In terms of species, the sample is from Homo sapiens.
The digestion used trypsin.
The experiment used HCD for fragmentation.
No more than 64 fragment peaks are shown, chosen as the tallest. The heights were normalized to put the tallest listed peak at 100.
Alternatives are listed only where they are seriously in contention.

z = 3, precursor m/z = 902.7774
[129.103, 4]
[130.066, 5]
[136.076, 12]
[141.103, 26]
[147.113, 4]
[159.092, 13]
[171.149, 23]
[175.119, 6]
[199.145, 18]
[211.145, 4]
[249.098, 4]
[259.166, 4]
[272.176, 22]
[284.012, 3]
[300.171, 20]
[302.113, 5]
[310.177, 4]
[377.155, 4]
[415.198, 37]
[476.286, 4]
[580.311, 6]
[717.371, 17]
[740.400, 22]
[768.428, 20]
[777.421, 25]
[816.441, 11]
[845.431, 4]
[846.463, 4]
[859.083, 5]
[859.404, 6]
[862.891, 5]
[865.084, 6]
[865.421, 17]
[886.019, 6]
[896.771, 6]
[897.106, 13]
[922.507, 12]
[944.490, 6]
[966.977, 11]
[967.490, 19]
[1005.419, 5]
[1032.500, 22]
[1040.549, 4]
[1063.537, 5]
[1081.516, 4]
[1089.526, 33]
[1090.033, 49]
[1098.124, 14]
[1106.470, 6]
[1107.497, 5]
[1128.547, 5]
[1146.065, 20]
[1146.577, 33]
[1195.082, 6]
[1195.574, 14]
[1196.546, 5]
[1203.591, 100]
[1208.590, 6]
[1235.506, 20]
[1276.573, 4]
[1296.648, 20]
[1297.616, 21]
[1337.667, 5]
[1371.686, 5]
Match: IWDLNMENRPVETYQVHEYLR at M+1, probable
Modified residues: none
Molecular formula: C121H181N33O36S
Intensity explained: 52%
Cleavages seen: 13 of 20
Protein's organism: Homo sapiens
Precursor neutral mass: 2705.310 Da (M+1 peak)
Assigned peaks: y1 175.119, y4 580.311, y5 717.371, y6 816.441, y7 944.490, y9 1208.590, y10 1337.667, y13++ 845.431, y15++ 966.977, y16++ 1032.500, y17++ 1089.526, y18++ 1146.065, y19++ 1203.591, b2 300.171, b3 415.198, y19-NH3++ 1195.082, a2 272.176, precursor-NH3+++ 896.771, internal-WD 302.113, immonium Y 136.076, immonium W 159.092, precursor-NH3+++ 13C 897.106, y17++ 13C 1090.033, y19-NH3++ 13C 1195.574